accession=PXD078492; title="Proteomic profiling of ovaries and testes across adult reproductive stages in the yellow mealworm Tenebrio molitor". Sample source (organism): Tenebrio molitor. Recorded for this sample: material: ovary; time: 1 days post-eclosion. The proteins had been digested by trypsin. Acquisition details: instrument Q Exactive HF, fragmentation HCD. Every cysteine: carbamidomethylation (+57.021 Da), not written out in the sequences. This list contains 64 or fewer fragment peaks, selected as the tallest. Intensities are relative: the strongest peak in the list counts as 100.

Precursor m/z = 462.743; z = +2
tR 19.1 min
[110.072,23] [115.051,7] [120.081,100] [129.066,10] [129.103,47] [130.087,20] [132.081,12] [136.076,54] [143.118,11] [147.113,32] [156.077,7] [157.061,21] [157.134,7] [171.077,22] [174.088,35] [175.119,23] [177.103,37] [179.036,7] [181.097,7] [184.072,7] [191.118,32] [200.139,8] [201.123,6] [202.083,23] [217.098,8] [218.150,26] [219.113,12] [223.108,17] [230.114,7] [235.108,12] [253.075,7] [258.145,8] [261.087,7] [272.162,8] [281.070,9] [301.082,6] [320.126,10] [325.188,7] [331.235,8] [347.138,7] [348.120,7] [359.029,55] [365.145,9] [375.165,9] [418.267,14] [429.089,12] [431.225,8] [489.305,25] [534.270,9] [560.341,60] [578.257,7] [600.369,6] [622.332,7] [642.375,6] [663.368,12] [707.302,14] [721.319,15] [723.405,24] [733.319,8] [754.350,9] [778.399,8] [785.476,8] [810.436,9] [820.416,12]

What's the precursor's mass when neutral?
The neutral mass is 923.471 Da, from (m/z − 1.00728) × 2.

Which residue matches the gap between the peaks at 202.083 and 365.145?
Spacing 163.062 -> tyrosine (Y), residue mass 163.063.

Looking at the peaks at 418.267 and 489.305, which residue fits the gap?
The separation is 71.038, consistent with alanine (A) at residue mass 71.037.

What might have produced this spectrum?
NSYAASIAK
How sure: very high
Also possible: n/a

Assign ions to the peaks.
y6	560.341
Y immonium	136.076
y1-H2O	129.103
a2	174.088
y1	147.113
y2	218.150
y5	489.305
y7	723.405
b2	202.083
y1-NH3	130.087
y4	418.267
b3	365.145
y8	810.436
y3	331.235
y2-H2O	200.139
y6-NH3^2	272.162
b2-H2O	184.072
b3-H2O	347.138
internal AAS	230.114
b3-NH3	348.120
y2-NH3	201.123

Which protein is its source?
Medium-chain specific acyl-CoA dehydrogenase, mitochondrial (GEV33_010775, A0A8J6L9G6), residues 344 to 352.

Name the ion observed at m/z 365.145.
Peak at m/z 365.145, assigned b3: the first 3 residues (NSY), charge 1+.

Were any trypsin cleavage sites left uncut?
There are none.